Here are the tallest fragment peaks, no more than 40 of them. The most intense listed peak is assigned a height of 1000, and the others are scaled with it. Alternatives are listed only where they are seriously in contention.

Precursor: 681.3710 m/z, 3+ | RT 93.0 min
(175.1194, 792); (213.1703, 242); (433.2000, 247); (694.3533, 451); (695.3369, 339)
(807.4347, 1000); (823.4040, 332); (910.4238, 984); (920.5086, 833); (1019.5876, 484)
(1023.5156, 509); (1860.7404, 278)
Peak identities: y1 +R 175.12, y3 +EE 433.20, y5 +YV 695.34, y6 +Q 823.40, y7 +S 910.42, y8 +L 1023.52, b7 694.35, b8 +I 807.43, b9 +L 920.51, b10 +V 1019.59
Proposed peptide: STHPSLAILVLSQYVEER
Probability: 99%
Mass error: +3.3 ppm; Explained intensity: 92%; Residues whose order the peaks leave open: S1-A7, Y14-V15

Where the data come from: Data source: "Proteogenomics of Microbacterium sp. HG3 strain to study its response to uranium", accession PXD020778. The sample was sourced from Microbacterium sp. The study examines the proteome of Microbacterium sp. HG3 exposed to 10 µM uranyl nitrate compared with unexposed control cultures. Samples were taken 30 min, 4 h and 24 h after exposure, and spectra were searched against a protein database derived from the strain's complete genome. Conditions of this sample: strain: HG3. For digestion, trypsin was used. For these measurements the instrument was Q Exactive HF.